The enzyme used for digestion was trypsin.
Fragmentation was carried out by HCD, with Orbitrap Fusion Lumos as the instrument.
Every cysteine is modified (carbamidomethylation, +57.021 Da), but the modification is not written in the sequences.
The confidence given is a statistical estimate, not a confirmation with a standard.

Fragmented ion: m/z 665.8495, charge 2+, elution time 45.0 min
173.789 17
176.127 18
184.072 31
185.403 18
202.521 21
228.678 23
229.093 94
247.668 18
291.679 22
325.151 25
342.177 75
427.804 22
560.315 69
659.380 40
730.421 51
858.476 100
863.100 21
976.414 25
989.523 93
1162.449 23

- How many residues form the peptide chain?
  A total of 13 residues.

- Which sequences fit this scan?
  * NNLMQAVAVASGR: almost certain

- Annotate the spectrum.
  229.093 b2, 325.151 b3-NH3, 342.177 b3, 560.315 y6, 659.380 y7, 730.421 y8, 858.476 y9, 989.523 y10

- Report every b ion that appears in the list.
  b2 and b3.

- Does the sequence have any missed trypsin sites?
  No site was missed.

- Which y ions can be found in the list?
  y6, y7, y8, y9 and y10.